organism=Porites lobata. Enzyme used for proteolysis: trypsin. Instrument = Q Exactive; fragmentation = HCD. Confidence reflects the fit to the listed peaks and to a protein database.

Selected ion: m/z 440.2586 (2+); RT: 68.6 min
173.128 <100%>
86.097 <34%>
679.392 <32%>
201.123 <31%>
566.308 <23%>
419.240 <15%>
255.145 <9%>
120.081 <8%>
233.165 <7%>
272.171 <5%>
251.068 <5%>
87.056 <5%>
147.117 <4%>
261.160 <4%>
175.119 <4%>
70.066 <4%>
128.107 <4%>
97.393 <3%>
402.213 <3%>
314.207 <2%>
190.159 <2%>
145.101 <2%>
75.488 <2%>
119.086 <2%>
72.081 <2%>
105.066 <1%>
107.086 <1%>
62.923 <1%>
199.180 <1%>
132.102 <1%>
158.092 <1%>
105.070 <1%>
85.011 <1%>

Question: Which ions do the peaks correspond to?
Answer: 173.128 [a2], 86.097 [imm(L/I)], 679.392 [y5], 201.123 [b2], 566.308 [y4], 419.240 [y3], 255.145 [y2-NH3], 120.081 [imm(F)], 233.165 [int(LF-CO)], 272.171 [y2], 261.160 [int(LF)], 175.119 [y1], 70.066 [imm(P)], 402.213 [y3-NH3], 314.207 [b3], 158.092 [y1-NH3]

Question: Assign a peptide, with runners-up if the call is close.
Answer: SILFFPR
Match confidence: very high
Runners-up: -